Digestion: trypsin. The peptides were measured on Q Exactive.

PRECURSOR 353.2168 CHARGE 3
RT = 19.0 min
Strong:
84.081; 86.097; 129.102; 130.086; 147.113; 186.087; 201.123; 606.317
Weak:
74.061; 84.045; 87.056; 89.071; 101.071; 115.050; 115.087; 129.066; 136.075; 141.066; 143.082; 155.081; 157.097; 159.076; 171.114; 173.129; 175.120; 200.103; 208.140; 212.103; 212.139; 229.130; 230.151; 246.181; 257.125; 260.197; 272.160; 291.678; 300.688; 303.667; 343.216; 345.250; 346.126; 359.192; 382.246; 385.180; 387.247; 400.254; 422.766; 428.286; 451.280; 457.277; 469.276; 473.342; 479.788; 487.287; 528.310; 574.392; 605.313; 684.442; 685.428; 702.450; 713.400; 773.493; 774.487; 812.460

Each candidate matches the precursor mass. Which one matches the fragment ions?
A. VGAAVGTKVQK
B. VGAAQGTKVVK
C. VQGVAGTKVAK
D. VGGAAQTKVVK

Answer: D

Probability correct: 99%
Peak identities: 129.102 a2 | 84.081 immonium K-NH3 | 147.113 y1 | 186.087 internal GGA | 130.086 y1-NH3 | 574.392 y5 | 387.247 y7^2 | 702.450 y6 | 479.788 y10^2 | 173.129 y3^2 | 773.493 y7 | 685.428 y6-NH3 | 101.071 immonium Q | 713.400 b8 | 246.181 y2 | 157.097 b2 | 451.280 y9^2 | 422.766 y8^2 | 257.125 internal GGAA | 230.151 internal TK | 84.045 immonium Q-NH3 | 200.103 internal AQ | 129.066 internal GA | 115.050 internal GG | 343.216 y6-NH3^2 | 812.460 b9 | 345.250 y3 | 428.286 internal TKVV | 143.082 internal AA | 115.087 internal AA-CO | 473.342 y4 | 87.056 internal GG-CO | 457.277 internal QTKV | 74.061 y1^2 | 212.139 internal TK-H2O | 684.442 y6-H2O